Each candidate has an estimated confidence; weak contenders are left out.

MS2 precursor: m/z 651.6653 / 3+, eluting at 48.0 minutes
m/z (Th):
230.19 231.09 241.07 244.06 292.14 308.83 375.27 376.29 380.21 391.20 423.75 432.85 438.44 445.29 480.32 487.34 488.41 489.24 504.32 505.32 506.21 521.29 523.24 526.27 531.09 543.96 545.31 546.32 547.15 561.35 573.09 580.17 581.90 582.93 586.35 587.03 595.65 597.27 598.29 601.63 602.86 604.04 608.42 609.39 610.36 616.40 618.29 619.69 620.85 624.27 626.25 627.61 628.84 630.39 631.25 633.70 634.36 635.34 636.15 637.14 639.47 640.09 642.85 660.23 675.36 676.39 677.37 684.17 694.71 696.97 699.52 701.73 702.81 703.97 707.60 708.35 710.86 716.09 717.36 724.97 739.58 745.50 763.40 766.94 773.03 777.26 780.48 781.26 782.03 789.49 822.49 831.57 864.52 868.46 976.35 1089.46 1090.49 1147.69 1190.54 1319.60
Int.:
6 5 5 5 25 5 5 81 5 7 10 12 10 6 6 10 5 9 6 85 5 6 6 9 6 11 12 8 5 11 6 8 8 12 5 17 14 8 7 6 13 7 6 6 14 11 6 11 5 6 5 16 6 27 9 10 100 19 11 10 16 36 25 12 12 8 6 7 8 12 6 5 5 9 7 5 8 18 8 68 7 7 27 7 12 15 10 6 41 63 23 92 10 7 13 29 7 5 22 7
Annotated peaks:
376.29  y1
505.32  y2
634.36  y3
763.40  y4
864.52  y5
432.85  y5^2
703.97  y9^2
782.03  y11^2
831.57  y12^2
292.14  b2
391.20  b3
976.35  b8
1089.46  b9
1190.54  b10
595.65  b10^2
1319.60  b11
660.23  b11^2
724.97  b12^2
789.49  b13^2
487.34  y2-H2O
616.40  y3-H2O
773.03  y11-H2O^2
822.49  y12-H2O^2
587.03  b10-H2O^2
780.48  b13-H2O^2
506.21  y2 M+1
1090.49  b9 M+1
Best candidate: YQVGVHYELTEEEK(+229.16) - very high
Calculated mass: 1951.9730 Da
Share of listed intensity explained: 55%
Backbone bonds with an ion: 9 of 13
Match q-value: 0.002
Source protein: Cytoplasmic dynein 1 heavy chain 1 (DYNC1H1, Q14204)
Location: 1004-1017
Neutral mass: 1951.974 Da
Stretches of unproven order: Y1-Q2, G4-V5, H6-E8

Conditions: The sample analysed here came from Homo sapiens. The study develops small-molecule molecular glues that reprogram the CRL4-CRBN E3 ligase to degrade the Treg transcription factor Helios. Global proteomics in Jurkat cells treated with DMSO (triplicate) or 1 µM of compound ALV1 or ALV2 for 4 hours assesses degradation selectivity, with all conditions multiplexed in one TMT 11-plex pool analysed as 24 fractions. Conditions of this sample: run type: fraction series; strain: Jurkat; material: cells; health: T-cell acute lymphoblastic leukemia cell line; time: 4 hours; tmt channels: vehicle (DMSO) x3, ALV1 1 µM, ALV2 1 µM; fraction: 4. The protease used was trypsin. Mass spectrometer: Orbitrap Fusion Lumos. Fragmentation method: CID. Fragments were measured at unit resolution, so match them within 0.5 m/z.